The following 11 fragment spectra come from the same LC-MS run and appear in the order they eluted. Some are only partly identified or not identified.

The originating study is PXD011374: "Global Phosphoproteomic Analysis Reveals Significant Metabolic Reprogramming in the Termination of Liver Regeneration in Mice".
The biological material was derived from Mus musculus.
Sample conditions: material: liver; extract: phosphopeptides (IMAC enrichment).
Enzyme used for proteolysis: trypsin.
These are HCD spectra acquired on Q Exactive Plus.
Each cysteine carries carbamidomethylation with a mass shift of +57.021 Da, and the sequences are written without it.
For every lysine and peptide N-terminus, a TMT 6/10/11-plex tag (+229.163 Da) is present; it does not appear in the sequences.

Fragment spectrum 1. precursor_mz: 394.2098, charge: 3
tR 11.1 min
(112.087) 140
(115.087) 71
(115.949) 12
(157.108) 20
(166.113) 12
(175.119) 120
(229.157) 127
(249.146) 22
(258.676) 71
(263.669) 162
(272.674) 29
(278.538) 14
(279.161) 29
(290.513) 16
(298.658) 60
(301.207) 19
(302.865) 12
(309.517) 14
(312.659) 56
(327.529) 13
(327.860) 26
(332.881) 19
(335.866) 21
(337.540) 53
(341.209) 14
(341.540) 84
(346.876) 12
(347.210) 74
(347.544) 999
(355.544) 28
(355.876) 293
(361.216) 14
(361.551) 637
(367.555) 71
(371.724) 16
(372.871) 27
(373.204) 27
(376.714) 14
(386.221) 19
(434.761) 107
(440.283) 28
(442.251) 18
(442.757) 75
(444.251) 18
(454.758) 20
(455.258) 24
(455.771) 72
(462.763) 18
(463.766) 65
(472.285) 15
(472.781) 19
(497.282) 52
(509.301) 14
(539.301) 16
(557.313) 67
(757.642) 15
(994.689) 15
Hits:
- ARS(+79.97)PERR, 98%
Precursor mass error: -0.1 ppm
From protein: Membrane-associated guanylate kinase, WW and PDZ domain-containing protein 1 (Magi1, Q6RHR9)
Assigned peaks: 361.55 prec-H3PO4(3+); 263.67 b3-H3PO4(2+); 112.09 R-NH3 immonium; 229.16 b2(2+); 175.12 y1; 557.31 y4; 312.66 b3(2+); 279.16 y4(2+); 440.28 b2-NH3; 157.11 y1-H2O; 301.21 b1; 442.25 y3-H2O; 539.30 y4-H2O; 376.71 b5-H3PO4(2+); 166.11 y2(2+)

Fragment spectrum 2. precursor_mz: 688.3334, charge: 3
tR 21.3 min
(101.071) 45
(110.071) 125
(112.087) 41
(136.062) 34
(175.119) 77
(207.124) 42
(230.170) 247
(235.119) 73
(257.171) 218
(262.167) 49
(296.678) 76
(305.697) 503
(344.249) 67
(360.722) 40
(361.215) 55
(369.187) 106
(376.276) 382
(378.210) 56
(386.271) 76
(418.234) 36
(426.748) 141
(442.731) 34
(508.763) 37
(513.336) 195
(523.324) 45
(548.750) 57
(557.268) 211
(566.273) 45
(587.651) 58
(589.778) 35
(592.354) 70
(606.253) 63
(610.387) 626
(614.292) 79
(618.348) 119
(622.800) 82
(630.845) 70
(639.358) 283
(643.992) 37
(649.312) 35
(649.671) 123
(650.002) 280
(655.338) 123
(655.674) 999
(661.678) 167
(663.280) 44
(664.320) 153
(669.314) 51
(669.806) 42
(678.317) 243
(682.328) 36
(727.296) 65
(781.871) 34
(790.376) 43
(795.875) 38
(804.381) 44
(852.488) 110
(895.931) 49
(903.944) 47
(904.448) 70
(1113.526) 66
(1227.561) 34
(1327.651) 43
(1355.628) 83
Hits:
- RHS(+79.97)YENDGGQPHK, 99%
Precursor mass error: -0.2 ppm
From protein: Nuclear cap-binding protein subunit 1 (Ncbp1, Q3UYV9)
Assigned peaks: 655.67 prec-H3PO4(3+); 610.39 y3; 305.70 y3(2+); 376.28 y1; 230.17 tag ion; 678.32 b10-H3PO4(2+); 257.17 y2(2+); 557.27 b7-H3PO4(2+); 513.34 y2; 426.75 y6(2+); 110.07 H immonium; 852.49 y6; 1355.63 b10-H3PO4; 614.29 b9-H3PO4(2+); 386.27 b1; 296.68 b3-H3PO4(2+); 235.12 internal PH; 592.35 b3-H3PO4; 1113.53 b7-H3PO4; 606.25 b7(2+); 378.21 b4-H3PO4(2+); 361.22 y4-NH3(2+); 262.17 b2(2+); 523.32 b2; 101.07 Q immonium; 663.28 b9(2+); 790.38 y12-H3PO4(2+); 207.12 internal PH-CO; 112.09 R-NH3 immonium; 418.23 y6-NH3(2+); 682.33 prec-H2O(3+); 442.73 b5-H3PO4(2+); 1227.56 b9-H3PO4

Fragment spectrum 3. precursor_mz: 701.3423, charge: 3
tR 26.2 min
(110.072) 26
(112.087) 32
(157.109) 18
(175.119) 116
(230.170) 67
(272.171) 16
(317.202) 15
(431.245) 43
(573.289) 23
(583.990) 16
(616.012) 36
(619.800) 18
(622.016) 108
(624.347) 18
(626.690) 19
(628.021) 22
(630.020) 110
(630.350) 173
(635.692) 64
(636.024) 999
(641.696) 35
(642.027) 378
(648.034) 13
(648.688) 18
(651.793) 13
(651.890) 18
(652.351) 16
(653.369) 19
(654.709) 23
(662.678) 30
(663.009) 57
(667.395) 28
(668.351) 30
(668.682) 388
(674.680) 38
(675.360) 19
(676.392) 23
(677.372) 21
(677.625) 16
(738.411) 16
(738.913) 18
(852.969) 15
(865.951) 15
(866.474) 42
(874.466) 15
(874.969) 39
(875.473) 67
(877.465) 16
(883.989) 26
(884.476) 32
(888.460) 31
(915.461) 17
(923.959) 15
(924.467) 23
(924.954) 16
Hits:
- SNPPS(+79.97)RKGS(+79.97)GFGHR, 90%
Precursor mass error: +1.2 ppm
From protein: Gap junction beta-1 protein (Gjb1, P28230)
Assigned peaks: 668.68 prec-H3PO4(3+); 175.12 y1; 230.17 tag ion; 431.25 b2; 112.09 R-NH3 immonium; 110.07 H immonium; 573.29 y5; 157.11 y1-H2O; 915.46 b13-H3PO4(2+); 317.20 b1

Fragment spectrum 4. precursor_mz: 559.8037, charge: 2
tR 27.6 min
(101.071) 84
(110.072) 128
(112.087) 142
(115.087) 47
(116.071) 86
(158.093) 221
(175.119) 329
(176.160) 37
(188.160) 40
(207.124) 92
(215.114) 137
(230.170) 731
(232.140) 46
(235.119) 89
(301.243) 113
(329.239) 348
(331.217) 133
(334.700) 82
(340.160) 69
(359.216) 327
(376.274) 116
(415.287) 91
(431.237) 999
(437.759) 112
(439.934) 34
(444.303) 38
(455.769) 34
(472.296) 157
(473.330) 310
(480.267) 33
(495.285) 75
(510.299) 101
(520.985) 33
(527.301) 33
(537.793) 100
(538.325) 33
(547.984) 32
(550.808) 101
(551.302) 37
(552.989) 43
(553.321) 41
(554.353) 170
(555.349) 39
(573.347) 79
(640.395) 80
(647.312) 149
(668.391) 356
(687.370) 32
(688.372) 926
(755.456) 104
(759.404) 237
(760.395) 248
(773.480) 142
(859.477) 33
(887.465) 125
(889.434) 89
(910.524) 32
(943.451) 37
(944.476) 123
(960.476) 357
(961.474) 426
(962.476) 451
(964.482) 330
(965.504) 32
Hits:
- ELTDAQGR, 99%
Precursor mass error: -0.2 ppm
From protein: Enoyl-CoA hydratase domain-containing protein 3, mitochondrial (Echdc3, Q9D7J9)
Assigned peaks: 431.24 y4; 688.37 b4; 230.17 tag ion; 175.12 y1; 359.22 b1; 760.40 y7; 759.40 b5; 158.09 y1-NH3; 472.30 b2; 647.31 y6; 112.09 R-NH3 immonium; 215.11 y2-NH3; 331.22 a1; 887.47 b6; 944.48 b7; 101.07 Q immonium; 573.35 b3; 232.14 y2; 444.30 a2; 859.48 a6

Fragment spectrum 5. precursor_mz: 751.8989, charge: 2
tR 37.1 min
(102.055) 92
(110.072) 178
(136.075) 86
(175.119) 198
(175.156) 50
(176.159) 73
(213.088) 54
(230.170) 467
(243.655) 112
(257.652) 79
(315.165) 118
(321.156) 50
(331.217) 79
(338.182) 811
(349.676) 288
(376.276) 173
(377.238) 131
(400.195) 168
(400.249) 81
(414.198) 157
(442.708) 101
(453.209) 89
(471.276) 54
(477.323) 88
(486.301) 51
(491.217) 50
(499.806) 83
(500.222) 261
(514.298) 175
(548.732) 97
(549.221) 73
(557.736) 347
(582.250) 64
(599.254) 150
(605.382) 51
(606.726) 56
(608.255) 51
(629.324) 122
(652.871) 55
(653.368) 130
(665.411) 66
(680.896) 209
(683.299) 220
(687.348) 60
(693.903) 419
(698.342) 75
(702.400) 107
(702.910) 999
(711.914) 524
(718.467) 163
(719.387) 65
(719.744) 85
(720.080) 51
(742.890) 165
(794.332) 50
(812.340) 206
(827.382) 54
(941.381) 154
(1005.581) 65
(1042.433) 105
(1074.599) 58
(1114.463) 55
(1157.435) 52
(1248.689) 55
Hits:
- TS(+79.97)ATDLQTK, 98%
Precursor mass error: +2.5 ppm
From protein: 3'(2'),5'-bisphosphate nucleotidase 1 (Bpnt1, Q9Z0S1)
Assigned peaks: 702.91 prec-H3PO4(2+); 230.17 tag ion; 376.28 y1; 742.89 prec-H2O(2+); 718.47 y4; 477.32 y2; 331.22 b1; 1005.58 y7; 687.35 b5-H3PO4; 1074.60 y8-H3PO4; 471.28 b3-H3PO4; 605.38 y3

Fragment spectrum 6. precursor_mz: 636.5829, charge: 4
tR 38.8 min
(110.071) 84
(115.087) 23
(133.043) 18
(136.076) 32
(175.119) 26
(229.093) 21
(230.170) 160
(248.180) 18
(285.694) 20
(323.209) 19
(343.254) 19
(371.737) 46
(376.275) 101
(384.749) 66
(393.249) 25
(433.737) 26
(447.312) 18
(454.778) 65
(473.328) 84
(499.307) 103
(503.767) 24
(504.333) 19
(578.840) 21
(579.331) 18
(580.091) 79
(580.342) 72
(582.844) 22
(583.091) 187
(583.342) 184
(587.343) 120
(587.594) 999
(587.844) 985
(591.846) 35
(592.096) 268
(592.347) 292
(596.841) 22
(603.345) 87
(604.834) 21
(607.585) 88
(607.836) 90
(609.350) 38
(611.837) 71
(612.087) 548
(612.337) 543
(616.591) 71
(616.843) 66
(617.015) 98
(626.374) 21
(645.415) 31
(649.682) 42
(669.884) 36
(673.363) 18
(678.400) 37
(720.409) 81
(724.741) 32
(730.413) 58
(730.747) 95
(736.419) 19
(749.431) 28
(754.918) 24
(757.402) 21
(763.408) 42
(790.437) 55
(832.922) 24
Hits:
- LS(+79.97)SLRAS(+79.97)TSKSESSQK, 50%
- LSS(+79.97)LRAS(+79.97)TSKSESSQK, 45%
From protein: Small ribosomal subunit protein eS6 (Rps6, P62754)
Assigned peaks, assuming the first: 612.09 prec-H3PO4(4+); 612.34 prec-H3PO4(4+) isotope; 230.17 tag ion; 499.31 b3-H3PO4; 376.28 y1; 720.41 y9(2+); 384.75 b5-H3PO4(2+); 790.44 y11-H3PO4(2+); 649.68 y13(3+); 678.40 y4; 669.88 y8(2+); 433.74 b5(2+); 503.77 b7-H3PO4(2+); 754.92 y10-H3PO4(2+); 626.37 y7(2+); 504.33 y2; 343.25 b1

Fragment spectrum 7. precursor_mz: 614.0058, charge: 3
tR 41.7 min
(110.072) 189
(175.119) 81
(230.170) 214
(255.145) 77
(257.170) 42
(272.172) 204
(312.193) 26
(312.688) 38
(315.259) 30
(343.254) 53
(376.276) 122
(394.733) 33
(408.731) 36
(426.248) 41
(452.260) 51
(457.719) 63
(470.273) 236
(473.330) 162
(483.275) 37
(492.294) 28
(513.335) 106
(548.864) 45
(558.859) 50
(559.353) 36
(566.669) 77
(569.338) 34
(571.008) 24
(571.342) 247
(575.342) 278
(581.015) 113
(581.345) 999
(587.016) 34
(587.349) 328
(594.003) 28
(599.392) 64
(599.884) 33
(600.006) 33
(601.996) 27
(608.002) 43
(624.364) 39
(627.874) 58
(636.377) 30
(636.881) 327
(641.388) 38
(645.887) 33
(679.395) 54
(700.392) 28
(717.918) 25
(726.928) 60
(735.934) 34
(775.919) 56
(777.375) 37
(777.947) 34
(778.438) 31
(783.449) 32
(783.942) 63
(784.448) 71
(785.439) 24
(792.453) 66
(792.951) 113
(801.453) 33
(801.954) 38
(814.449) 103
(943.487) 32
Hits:
- LSSLEKSS(+79.97)PTPR, 90%
- LSSLEKS(+79.97)SPTPR, 5%
Precursor mass error: +2.5 ppm
From protein: Elongation factor 1-delta (Eef1d, P57776)
Assigned peaks, assuming the first: 581.35 prec-H3PO4(3+); 636.88 b8-H3PO4(2+); 470.27 y4; 230.17 tag ion; 272.17 y2; 175.12 y1; 255.15 y2-NH3; 775.92 b10-H2O(2+); 343.25 b1; 452.26 y4-H2O; 558.86 b6(2+); 608.00 prec-H2O(3+); 735.93 b10-H3PO4(2+); 315.26 a1; 700.39 y11-H3PO4(2+); 492.29 y7-H3PO4(2+)

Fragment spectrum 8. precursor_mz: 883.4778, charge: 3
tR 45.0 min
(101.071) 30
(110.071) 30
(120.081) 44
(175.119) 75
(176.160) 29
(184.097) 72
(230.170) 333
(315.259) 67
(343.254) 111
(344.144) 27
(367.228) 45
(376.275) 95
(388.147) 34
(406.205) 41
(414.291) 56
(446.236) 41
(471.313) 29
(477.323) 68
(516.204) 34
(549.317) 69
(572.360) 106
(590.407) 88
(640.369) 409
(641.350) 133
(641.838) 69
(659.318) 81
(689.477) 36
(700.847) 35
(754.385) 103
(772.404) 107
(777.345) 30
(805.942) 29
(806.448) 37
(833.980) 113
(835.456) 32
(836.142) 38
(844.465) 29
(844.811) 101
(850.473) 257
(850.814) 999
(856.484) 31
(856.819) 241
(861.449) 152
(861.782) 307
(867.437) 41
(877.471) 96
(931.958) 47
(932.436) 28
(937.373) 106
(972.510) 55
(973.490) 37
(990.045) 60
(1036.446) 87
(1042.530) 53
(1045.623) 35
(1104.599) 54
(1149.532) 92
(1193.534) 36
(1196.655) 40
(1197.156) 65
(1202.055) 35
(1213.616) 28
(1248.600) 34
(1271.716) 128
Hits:
- IAGTPGTGGRLS(+79.97)PENNQVLTK, 99%
Precursor mass error: +0.6 ppm
From protein: Transcription initiation factor TFIID subunit 12 (Taf12, Q8VE65)
Assigned peaks: 850.81 prec-H3PO4(3+); 640.37 b12-H3PO4(2+); 230.17 tag ion; 1271.72 y9; 833.98 y13-H3PO4(2+); 343.25 b1; 572.36 b4; 877.47 prec-H2O(3+); 376.28 y1; 590.41 y3; 549.32 b10(2+); 477.32 y2; 315.26 a1; 990.05 y17-H3PO4(2+); 414.29 b2; 1104.60 y20-H3PO4(2+); 689.48 y4; 1045.62 y7; 101.07 Q immonium; 471.31 b3

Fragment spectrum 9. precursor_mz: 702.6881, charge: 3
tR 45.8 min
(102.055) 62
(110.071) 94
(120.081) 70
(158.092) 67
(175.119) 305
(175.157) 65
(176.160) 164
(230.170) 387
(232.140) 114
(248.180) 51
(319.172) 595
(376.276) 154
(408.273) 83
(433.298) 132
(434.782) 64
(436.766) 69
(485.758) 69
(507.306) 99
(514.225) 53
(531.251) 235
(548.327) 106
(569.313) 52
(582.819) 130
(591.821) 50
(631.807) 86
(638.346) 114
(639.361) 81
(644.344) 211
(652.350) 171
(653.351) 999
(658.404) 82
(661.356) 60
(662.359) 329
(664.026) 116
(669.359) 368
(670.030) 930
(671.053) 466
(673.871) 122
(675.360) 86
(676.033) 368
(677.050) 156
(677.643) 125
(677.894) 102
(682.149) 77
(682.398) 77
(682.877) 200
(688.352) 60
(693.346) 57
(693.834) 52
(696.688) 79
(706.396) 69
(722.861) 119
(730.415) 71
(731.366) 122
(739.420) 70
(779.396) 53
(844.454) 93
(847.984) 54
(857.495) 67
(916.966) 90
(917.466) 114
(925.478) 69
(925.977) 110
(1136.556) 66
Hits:
- S(+79.97)KSEYELSIPDSGR, 55%
- SKS(+79.97)EYELSIPDSGR, 45%
From protein: Serine/threonine-protein kinase N2 (Pkn2, Q8BWW9)
Assigned peaks, assuming the first: 670.03 prec-H3PO4(3+); 319.17 y3; 230.17 tag ion; 175.12 y1; 531.25 y5; 644.34 y6; 682.88 b8-H3PO4(2+); 582.82 b6-H3PO4(2+); 731.37 y7; 722.86 b8-H2O(2+); 232.14 y2; 844.45 y8; 631.81 b6(2+); 639.36 b7-H3PO4(2+); 696.69 prec-H2O(3+); 739.42 b9-H3PO4(2+); 436.77 b4-H3PO4(2+); 485.76 b4(2+); 158.09 y1-NH3; 1136.56 y10; 102.06 E immonium; 688.35 b7(2+); 514.23 y5-NH3; 779.40 b9-H2O(2+)

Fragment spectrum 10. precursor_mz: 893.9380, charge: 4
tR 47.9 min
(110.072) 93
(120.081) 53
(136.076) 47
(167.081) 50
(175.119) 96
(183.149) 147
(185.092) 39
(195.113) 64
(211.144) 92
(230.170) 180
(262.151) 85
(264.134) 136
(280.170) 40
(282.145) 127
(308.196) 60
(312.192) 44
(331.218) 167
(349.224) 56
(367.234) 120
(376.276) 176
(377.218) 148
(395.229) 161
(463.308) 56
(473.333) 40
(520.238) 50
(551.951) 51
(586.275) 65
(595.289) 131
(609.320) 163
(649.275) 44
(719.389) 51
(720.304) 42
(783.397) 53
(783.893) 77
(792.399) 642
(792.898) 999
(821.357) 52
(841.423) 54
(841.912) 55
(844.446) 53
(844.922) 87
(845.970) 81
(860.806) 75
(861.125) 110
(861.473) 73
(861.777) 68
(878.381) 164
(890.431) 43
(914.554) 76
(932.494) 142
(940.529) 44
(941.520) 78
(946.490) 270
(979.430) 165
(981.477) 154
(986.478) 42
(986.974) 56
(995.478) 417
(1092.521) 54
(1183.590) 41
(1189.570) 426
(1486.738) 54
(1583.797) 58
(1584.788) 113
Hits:
- TPASSSETARPSNS(+79.97)PPLPPSLPLTGTAEEESR, 45%
- TPAS(+79.97)SSETARPSNSPPLPPSLPLTGTAEEESR, 20%
- TPASS(+79.97)SETARPSNSPPLPPSLPLTGTAEEESR, 15%
- TPASSSETARPS(+79.97)NSPPLPPSLPLTGTAEEESR, 5%
From protein: Echinoderm microtubule-associated protein-like 4 (Eml4, Q3UMY5)
Assigned peaks, assuming the first: 792.90 b14-H3PO4(2+); 792.40 y15(2+); 1189.57 y11; 995.48 b17(2+); 946.49 b17-H3PO4(2+); 230.17 tag ion; 331.22 b1; 979.43 y9; 878.38 y8; 609.32 b10(2+); 395.23 internal LPPS; 183.15 internal PL-CO; 264.13 internal PPS-H2O; 595.29 y11(2+); 282.15 internal PPS; 1584.79 b14-H3PO4; 175.12 y1; 211.14 internal PL; 262.15 y2; 783.89 y15-NH3(2+); 195.11 internal PP; 308.20 internal PPL; 1583.80 y15; 986.97 b17-H2O(2+) isotope; 1486.74 y14; 1092.52 y10; 841.42 b15-H3PO4(2+); 783.40 y15-H2O(2+); 821.36 y7; 167.08 internal PS-H2O; 520.24 y4; 649.28 y5; 312.19 internal PLT; 986.48 b17-H2O(2+); 1183.59 b21-H2O(2+); 185.09 internal PS

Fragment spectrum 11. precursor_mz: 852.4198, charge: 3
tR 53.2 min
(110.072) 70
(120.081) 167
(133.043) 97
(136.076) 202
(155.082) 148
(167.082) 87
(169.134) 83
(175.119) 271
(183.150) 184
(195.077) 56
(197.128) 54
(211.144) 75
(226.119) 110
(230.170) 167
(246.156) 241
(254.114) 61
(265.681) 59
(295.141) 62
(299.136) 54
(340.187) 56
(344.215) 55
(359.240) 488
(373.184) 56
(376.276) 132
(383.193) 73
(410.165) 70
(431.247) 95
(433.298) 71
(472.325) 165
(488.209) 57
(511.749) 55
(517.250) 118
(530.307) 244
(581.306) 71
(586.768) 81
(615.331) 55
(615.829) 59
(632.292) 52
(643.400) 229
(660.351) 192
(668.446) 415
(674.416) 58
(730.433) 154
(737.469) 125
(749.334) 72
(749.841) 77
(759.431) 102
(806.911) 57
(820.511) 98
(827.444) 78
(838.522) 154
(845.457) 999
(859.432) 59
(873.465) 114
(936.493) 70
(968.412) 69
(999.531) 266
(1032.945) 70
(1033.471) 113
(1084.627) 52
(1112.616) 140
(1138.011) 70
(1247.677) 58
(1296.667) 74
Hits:
- NSVLSDPGLDS(+79.97)PQTS(+79.97)PVILAR, 98%
Precursor mass error: +3.6 ppm
From protein: Rho guanine nucleotide exchange factor 11 (Arhgef11, Q68FM7)
Assigned peaks: 845.46 b6; 359.24 y3; 668.45 y6; 175.12 y1; 999.53 b8; 246.16 y2; 643.40 b4; 230.17 tag ion; 472.33 y4; 838.52 y8-H3PO4; 730.43 b5; 155.08 internal PG; 1112.62 b9; 737.47 y7-H3PO4; 226.12 internal PQ; 431.25 b2; 169.13 internal PV-CO; 827.44 b6-H2O; 1296.67 b11-H3PO4; 383.19 internal DPGL; 581.31 y10(2+); 936.49 y8; 806.91 y15-H3PO4(2+); 344.22 b1; 197.13 internal PV; 1084.63 a9